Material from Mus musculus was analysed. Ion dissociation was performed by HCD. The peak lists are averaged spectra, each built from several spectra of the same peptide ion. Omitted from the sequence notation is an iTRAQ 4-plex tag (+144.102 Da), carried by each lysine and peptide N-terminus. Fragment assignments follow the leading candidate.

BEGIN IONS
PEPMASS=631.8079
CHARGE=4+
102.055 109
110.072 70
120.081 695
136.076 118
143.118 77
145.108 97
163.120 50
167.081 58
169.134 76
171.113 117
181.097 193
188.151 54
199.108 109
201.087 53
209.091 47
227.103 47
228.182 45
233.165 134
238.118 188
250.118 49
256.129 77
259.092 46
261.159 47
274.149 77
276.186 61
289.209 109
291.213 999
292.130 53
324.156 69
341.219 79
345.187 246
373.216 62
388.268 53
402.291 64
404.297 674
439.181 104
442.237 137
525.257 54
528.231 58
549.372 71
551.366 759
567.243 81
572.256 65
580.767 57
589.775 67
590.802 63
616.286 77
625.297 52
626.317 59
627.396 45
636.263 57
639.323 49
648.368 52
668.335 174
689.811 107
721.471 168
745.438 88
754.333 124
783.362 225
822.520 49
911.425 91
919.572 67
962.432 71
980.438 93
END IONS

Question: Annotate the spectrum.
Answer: 291.21 is y1 +K | 404.30 is y2 +L | 551.37 is y3 +F | 276.19 is y3++ | 721.47 is y5 +GI | 822.52 is y6 +T | 919.57 is y7 +P | 274.15 is b1 +E | 345.19 is b2 +A | 442.24 is b3 +P | 668.34 is b5 +PE | 783.36 is b6 +D | 911.43 is b7 +Q | 980.44 is b8-H3PO4 | 143.12 is internal-GI-CO | 171.11 is internal-GI | 181.10 is internal-PT-H2O | 199.11 is internal-PT | 201.09 is internal-AE | 209.09 is internal-PE-H2O | 227.10 is internal-PE | 233.17 is internal-IF-CO | 238.12 is internal-PTG-H2O | 256.13 is internal-PTG | 259.09 is internal-EE | 261.16 is internal-IF | 324.16 is internal-PPE | 439.18 is internal-PPED | 528.23 is internal-PTAEE | 567.24 is internal-PPEDQ | 102.06 is E immonium | 120.08 is F immonium | 145.11 is cleaved tag

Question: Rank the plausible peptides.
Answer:
1) EAPPEDQS(ph)PTAEEPTGIFLK (confidence 0.90)
2) EAPPEDQSPT(ph)AEEPTGIFLK (confidence 0.05)

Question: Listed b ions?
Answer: b1, b2, b3, b5, b6 and b7.

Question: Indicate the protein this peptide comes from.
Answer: Myosin-binding protein C, fast-type (Mybpc2, Q5XKE0), residues 33 to 52.

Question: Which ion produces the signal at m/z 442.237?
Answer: The identity of the m/z 442.237 peak is b3: the first 3 residues (EAP), charge 1+.